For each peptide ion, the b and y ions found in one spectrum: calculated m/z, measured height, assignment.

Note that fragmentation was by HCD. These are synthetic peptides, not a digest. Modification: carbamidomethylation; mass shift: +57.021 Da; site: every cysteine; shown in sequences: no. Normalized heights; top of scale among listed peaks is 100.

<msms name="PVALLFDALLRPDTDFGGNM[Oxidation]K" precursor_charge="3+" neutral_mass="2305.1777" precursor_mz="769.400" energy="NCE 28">
<mz>1055.536 906.933 268.166 197.128 963.475 381.250 1020.017 833.399 494.334 775.885 1105.070 669.302 605.371 1097.457 627.283 740.367 885.377 683.825 641.402 756.429 522.234 294.148 147.113 827.466 549.232 465.213 940.550 1209.735 1253.558 408.191</mz>
<intensity>100 82 68 64 59 48 34 23 22 21 14 12 12 9 8 6 6 6 4 4 4 3 2 2 2 2 2 1 1 1</intensity>
<ion>"y19²⁺" "y16²⁺" "b3" "b2" "y17²⁺" "b4" "y18²⁺" "y15²⁺" "b5" "y14²⁺" "y20²⁺" "y6" "b11²⁺" "y10" "y11²⁺" "y13²⁺" "y8" "y12²⁺" "b6" "b7" "y5" "y2" "y1" "b8" "y10²⁺" "y4" "b9" "b11" "y11" "y3"</ion>
</msms>

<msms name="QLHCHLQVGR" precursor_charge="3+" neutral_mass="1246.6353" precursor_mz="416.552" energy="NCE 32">
<mz>459.267 572.352 331.209 503.754 435.224 709.410 232.140 869.441 175.119 355.209 242.150 379.209 676.298 338.653 286.679 395.195</mz>
<intensity>100 65 57 36 35 34 27 25 22 17 12 7 4 4 3 3</intensity>
<ion>"y4" "y5" "y3" "y8²⁺" "y7²⁺" "y6" "y2" "y7" "y1" "y6²⁺" "b2" "b3" "b5" "b5²⁺" "y5²⁺" "b6²⁺"</ion>
</msms>

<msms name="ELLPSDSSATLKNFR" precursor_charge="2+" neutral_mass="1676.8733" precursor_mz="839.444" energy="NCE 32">
<mz>661.839 1322.670 243.134 718.381 1023.558 1225.617 936.526 778.457 849.494 564.325 613.312 1138.585 436.230 512.283 677.409 569.796 356.218 175.119 1435.754 322.187 1001.479 742.362 774.923</mz>
<intensity>100 47 39 17 13 10 8 7 7 7 6 6 6 5 5 3 3 3 1 1 1 1 1</intensity>
<ion>"y12²⁺" "y12" "b2" "y13²⁺" "y9" "y11" "y8" "y6" "y7" "y4" "y11²⁺" "y10" "y3" "y9²⁺" "y5" "y10²⁺" "b3" "y1" "y13" "y2" "b10" "b7" "y14²⁺"</ion>
</msms>

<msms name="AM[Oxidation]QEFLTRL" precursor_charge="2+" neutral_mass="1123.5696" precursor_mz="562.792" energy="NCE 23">
<mz>906.504 219.080 649.403 497.245 778.446 502.335 389.251 527.273 476.181 347.138 288.203 453.756 623.249 837.381 736.333 132.102</mz>
<intensity>100 39 36 33 28 22 21 20 17 12 10 8 7 7 6 3</intensity>
<ion>"y7" "b2" "y5" "b8²⁺" "y6" "y4" "y3" "y8²⁺" "b4" "b3" "y2" "y7²⁺" "b5" "b7" "b6" "y1"</ion>
</msms>

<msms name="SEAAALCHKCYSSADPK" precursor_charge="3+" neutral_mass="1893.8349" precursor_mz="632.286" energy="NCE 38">
<mz>244.166 217.082 288.119 147.113 359.156 927.388 604.294 1055.483 840.367 430.193 733.314 733.332 839.887 768.832 768.850 1192.542 767.357 676.790 359.193 517.262 804.369 826.346 968.462 596.774</mz>
<intensity>100 56 25 21 5 4 3 3 3 2 2 2 2 2 2 2 2 2 2 1 1 1 1 1</intensity>
<ion>"y2" "b2" "b3" "y1" "b4" "y8" "y6" "y9" "b8" "b5" "b13²⁺" "y12²⁺" "y15²⁺" "b14²⁺" "y13²⁺" "y10" "y7" "y11²⁺" "y3" "y5" "y14²⁺" "b15²⁺" "b9" "y10²⁺"</ion>
</msms>

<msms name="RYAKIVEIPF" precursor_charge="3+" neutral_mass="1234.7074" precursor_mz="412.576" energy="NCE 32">
<mz>263.139 860.499 519.304 632.388 391.209 430.753 166.086 731.456 316.698 366.232 487.295</mz>
<intensity>100 29 28 27 23 22 20 14 13 13 8</intensity>
<ion>"y2" "b7" "b4" "b5" "b3" "b7²⁺" "y1" "b6" "b5²⁺" "b6²⁺" "b8²⁺"</ion>
</msms>

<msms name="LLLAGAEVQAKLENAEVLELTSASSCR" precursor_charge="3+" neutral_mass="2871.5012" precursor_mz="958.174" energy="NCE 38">
<mz>227.175 175.119 768.331 667.283 881.415 1010.457 1123.541 580.251 509.214 340.259 1222.610 1351.652 1323.674 422.182 668.398 335.150</mz>
<intensity>100 61 44 38 38 33 27 24 20 19 14 10 10 9 8 7</intensity>
<ion>"b2" "y1" "y7" "y6" "y8" "y9" "y10" "y5" "y4" "b3" "y11" "y12" "y25²⁺" "y3" "b7" "y2"</ion>
</msms>